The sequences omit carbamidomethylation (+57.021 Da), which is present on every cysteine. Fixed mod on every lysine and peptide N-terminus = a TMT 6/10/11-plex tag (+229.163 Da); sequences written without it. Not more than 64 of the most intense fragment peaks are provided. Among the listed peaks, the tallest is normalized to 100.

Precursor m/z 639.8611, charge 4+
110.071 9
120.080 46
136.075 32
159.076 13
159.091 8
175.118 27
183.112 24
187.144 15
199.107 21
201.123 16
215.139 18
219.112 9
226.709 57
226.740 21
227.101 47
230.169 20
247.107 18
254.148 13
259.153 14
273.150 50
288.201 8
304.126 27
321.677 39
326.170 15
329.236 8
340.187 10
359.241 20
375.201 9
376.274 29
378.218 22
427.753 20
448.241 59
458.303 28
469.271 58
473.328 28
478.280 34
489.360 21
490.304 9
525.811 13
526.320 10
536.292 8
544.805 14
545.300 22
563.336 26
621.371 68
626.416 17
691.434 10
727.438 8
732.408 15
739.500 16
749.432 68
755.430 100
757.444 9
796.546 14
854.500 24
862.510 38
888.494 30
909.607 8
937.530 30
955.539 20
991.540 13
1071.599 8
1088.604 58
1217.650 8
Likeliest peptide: M(+15.99)APPLVTLLSAEPEIQYVALR
Probability: 99%
Modifications: oxidation on M1; Elemental formula: C114[13C]4H195N26[15N]O33S; Matched intensity: 55%; Cleavages seen: 15 of 20; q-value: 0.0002; Precursor neutral mass: 2555.415 Da
Peak annotations: b5+ = 755.430; y6+ = 749.432; y5+ = 621.371; b2+ = 448.241; y9+ = 1088.604; int(EP) = 227.101; y7+ = 862.510; imm(Y) = 136.075; b7-H2O+ = 937.530; y4+ = 458.303; y1+ = 175.118; b6+ = 854.500; int(VT-H2O) = 183.112; b3+ = 545.300; int(EP-CO) = 199.107; b7+ = 955.539; tag ion = 230.169; y3+ = 359.241; int(TL) = 215.139; int(VT) = 201.123; y6-NH3+ = 732.408; int(TL-CO) = 187.144; y9++ = 544.805; y8+ = 991.540; int(SA) = 159.076; b5-CH4SO+ = 691.434; int(PEI) = 340.187; y10+ = 1217.650; y2+ = 288.201; a5+ = 727.438; y9-NH3++ = 536.292

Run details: Biological source: Arabidopsis thaliana. Sample conditions: material: whole seedlings. The protease used was trypsin. MS instrument: Q Exactive | fragmentation: HCD.